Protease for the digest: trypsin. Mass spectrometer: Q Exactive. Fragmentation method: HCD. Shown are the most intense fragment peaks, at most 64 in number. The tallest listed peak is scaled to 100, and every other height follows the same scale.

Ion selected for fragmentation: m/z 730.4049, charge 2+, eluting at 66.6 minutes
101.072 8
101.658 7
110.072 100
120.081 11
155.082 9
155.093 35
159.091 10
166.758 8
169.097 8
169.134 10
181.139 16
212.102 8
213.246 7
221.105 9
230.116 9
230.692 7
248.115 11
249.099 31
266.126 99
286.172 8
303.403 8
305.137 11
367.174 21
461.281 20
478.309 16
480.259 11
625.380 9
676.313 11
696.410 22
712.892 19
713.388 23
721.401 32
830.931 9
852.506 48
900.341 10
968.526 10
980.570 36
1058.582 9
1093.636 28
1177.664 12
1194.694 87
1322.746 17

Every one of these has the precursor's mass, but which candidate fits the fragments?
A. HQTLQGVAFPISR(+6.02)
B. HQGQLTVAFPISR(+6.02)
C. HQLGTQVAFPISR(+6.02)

A fits best. Match counts for b and y ions: 12 for A, 7 for B and 7 for C.

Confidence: probable, 90%
Peak identities: H immonium (110.072), b2 (266.126), y11 (1194.694), y8 (852.506), y9 (980.570), precursor-18^2 (721.401), b2-17 (249.099), y10 (1093.636), y6 (696.410), b3 (367.174), y4-17 (461.281), y12 (1322.746), y1 (181.139), y4 (478.309), y11-17 (1177.664), b2-18 (248.115), b4 (480.259), F immonium (120.081), int. QT (230.116), y5 (625.380), Q immonium (101.072), int. QT-18 (212.102)